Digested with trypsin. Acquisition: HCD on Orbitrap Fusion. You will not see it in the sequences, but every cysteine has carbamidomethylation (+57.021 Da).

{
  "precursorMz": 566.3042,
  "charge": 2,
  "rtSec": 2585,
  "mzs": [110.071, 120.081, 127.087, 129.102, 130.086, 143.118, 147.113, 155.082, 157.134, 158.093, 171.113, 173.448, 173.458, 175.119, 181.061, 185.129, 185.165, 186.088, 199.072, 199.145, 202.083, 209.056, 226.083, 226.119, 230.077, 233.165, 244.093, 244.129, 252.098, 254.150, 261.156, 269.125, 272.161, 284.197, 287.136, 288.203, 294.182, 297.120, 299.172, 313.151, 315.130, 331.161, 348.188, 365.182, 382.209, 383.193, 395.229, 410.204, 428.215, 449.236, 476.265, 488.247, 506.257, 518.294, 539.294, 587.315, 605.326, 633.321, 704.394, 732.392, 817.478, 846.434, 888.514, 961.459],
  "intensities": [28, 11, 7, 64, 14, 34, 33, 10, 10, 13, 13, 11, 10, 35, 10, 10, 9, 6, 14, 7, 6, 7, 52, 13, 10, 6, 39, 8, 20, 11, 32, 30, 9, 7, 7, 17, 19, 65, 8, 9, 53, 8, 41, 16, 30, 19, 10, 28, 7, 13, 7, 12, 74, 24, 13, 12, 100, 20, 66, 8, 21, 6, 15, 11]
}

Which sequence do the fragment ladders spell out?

The precursor m/z of 566.3042 at charge 2+ translates to a neutral mass of 1130.594 Da.

The y ladder begins at 19.018 (water plus a proton) and is read from the C-terminus:
y1 147.113: +128.095 = K
y2 261.156: +114.043 = N
y3 348.188: +87.032 = S
y4 449.236: +101.048 = T
y5 506.257: +57.021 = G
y6 605.326: +99.069 = V
y7 704.394: +99.068 = V
y8 817.478: +113.084 = L/I
y9 888.514: +71.036 = A
End of the y ladder to MH+: 243.09 = perhaps D + Q, or E + N, or G + W (order unknown)

We read the b series from the N-terminus, starting from a proton (1.007):
b2 244.093: +243.086 = perhaps D + Q, or E + N, or G + W (order unknown)
b3 315.130: +71.037 = A
b4 428.215: +113.085 = L/I

What the steps support is [243.086]ALVVGTSNK; they leave the rest open. Each L may be isoleucine.

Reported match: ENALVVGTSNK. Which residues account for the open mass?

243.086 = EN (calculated 243.086)
Calculated mass 1130.593 Da; observed 1130.594 Da.

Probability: 0.99
Matched peaks: y1-H2O 129.102, y1-NH3 130.086, y1 147.113, internal-AL-CO 157.134, internal-NA-CO 158.093, internal-AL 185.129, internal-NA 186.088, internal-VV 199.145, internal-SN 202.083, b2-H2O 226.083, b2 244.093, y2-NH3 244.129, y2 261.156, internal-ALV 284.197, a3 287.136, b3-H2O 297.120, internal-NAL 299.172, b3 315.130, y3-NH3 331.161, y3 348.188, b4-H2O 410.204, b4 428.215, y4 449.236, y5-H2O 488.247, y5 506.257, y6-H2O 587.315, y6 605.326, y7 704.394, y8 817.478, y9 888.514